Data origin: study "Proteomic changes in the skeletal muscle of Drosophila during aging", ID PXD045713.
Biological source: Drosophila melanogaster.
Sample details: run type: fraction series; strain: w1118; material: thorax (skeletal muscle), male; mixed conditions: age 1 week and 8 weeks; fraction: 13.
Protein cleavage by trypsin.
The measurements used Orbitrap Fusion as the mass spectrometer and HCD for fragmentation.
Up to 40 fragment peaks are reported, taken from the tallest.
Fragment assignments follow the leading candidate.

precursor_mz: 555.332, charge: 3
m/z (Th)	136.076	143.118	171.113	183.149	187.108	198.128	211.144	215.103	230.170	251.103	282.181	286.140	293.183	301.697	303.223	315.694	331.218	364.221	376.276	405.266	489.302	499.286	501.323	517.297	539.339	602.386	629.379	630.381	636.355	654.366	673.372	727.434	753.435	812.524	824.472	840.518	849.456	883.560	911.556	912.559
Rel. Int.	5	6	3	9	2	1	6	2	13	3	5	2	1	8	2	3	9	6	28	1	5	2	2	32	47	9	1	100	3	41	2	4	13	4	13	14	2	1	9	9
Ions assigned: y1+ +K(+229.16) = 376.276 | y2+ +Y = 539.339 | y3+ +D = 654.366 | y4+ +V = 753.435 | y5+ +A = 824.472 | b1+ +(+229.16)-T = 331.218 | b2+ +W = 517.297 | b3+ +L = 630.381 | b4+ +P = 727.434 | b5+ +I = 840.518 | b6+ +A = 911.556 | y3-H2O+ = 636.355 | b2-H2O+ = 499.286 | a1+ = 303.223 | a2+ = 489.302 | a3+ = 602.386 | a5+ = 812.524 | a6+ = 883.560 | AV-CO internal = 143.118 | AV internal = 171.113 | LP-CO internal = 183.149 | VD-CO internal = 187.108 | LP internal = 211.144 | VD internal = 215.103 | PIA internal = 282.181 | AVD internal = 286.140 | immonium Y = 136.076 | tag ion = 230.170 | b6+ M+1 = 912.559
Ranked matches:
1. (+229.16)-TWLPIAVDYK(+229.16): 99%
PTMs: a TMT 6/10/11-plex tag on the N-terminus and a TMT 6/10/11-plex tag on K10 | Chemical formula: C75[13C]8H128N14[15N]2O19 | Calculated monoisotopic mass: 1662.9751 Da | Share of listed intensity explained: 92% | Backbone bonds with an ion: 9 of 9 | Observed mass: 1662.974 Da | Order not fixed by the main ion series: none